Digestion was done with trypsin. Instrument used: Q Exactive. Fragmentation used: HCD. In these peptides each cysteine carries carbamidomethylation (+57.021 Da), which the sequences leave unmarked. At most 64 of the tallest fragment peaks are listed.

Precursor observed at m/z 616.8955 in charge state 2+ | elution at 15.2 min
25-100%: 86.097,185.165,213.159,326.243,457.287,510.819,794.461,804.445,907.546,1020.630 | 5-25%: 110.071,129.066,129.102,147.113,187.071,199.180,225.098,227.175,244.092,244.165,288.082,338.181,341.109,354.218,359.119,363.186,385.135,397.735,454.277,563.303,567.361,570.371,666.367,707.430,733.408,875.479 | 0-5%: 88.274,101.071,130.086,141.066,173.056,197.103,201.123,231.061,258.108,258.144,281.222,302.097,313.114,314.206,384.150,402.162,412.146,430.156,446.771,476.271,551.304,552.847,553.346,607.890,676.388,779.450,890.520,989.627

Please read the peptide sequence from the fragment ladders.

Charge 2+ and m/z 616.8955 put the neutral mass of the precursor at 1231.776 Da.

y series | from C-terminus | start H2O + H+ (19.018):
y1 147.113: +128.095 = K
y2 244.165: +97.052 = P
y4 457.287: +213.122 = possibly G + R, or N + V
y5 570.371: +113.084 = L/I
y6 707.430: +137.059 = H
y7 794.461: +87.031 = S
y8 907.546: +113.085 = L/I
y9 1020.630: +113.084 = L/I
Delta (MH+ - last y): 212.15 = possibly L/I + V

Beginning at a proton (1.007), read the b ions from the N-terminus:
b2 213.159: +212.152 = possibly L/I + V
b3 326.243: +113.084 = L/I
b(n) 989.627: +663.384 = an unread stretch
What remains between the final b ion and the whole peptide (MH+, less water)? 225.15 = possibly K + P

Result: [212.152]LLSHL[213.122]PK, incomplete where a mass is shown. L stands for leucine or isoleucine, which have the same mass.

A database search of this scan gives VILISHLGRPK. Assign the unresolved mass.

212.152 Da is VI, whose residues add up to 212.152.
213.122 Da is GR, whose residues add up to 213.123.
The whole peptide comes to 1231.776 Da, against 1231.776 measured.

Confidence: 99%
Identified fragments: immonium L/I at 86.097 | immonium H at 110.071 | y1-H2O at 129.102 | y1-NH3 at 130.086 | y1 at 147.113 | a2 at 185.165 | int SH-CO at 197.103 | int IL-CO at 199.180 | int IS at 201.123 | b2 at 213.159 | int SH at 225.098 | int IL at 227.175 | y2 at 244.165 | int LIS at 314.206 | b3 at 326.243 | int ISH at 338.181 | y6^2 at 354.218 | y7^2 at 397.735 | y8^2 at 454.277 | y4 at 457.287 | y9^2 at 510.819 | y5-NH3 at 553.346 | y10^2 at 567.361 | y5 at 570.371 | p-H2O^2 at 607.890 | y6 at 707.430 | y7 at 794.461 | y8-NH3 at 890.520 | y8 at 907.546 | b9 at 989.627 | y9 at 1020.630
Likely interfering peptide: AGDDAAGLSISEK, charge 2, m/z 617.30; its peaks: b2 at 129.066 | b3 at 244.092 | b4 at 359.119 | y3 at 363.186 | b5 at 430.156 | y4 at 476.271 | y5 at 563.303 | y6 at 676.388 | y7 at 733.408 | y8 at 804.445 | y9 at 875.479